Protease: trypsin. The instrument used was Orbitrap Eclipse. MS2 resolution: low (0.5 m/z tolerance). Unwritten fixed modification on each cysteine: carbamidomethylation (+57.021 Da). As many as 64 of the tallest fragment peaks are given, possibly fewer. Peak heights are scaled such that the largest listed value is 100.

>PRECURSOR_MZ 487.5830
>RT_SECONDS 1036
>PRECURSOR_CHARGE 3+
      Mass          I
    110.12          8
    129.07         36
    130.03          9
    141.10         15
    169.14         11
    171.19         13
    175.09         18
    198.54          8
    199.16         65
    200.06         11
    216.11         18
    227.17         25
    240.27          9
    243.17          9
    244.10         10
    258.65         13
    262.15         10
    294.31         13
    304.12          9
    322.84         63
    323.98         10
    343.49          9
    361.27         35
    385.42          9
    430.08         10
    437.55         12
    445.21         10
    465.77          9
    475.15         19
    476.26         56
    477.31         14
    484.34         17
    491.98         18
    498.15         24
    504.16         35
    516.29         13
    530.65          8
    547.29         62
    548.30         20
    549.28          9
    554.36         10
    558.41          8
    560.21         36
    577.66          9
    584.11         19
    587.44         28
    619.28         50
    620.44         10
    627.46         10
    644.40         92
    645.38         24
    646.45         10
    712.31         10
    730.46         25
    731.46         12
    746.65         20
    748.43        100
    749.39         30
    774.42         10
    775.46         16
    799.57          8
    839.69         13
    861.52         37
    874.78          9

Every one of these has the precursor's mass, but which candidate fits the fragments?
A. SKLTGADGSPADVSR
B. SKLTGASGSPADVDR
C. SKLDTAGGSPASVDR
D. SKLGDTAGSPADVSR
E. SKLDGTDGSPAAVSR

Chosen: A (SKLTGADGSPADVSR).

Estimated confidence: firm
Peaks accounted for: 175.09 is y1, 199.16 is b2-NH3, 216.11 is b2, 244.10 is y2-H2O or b5++, 262.15 is y2, 322.84 is y6++, 361.27 is y3, 476.26 is y4, 477.31 is y4 13C, 516.29 is y11++, 547.29 is y5, 548.30 is y5 13C, 644.40 is y6, 645.38 is y6 13C, 730.46 is b8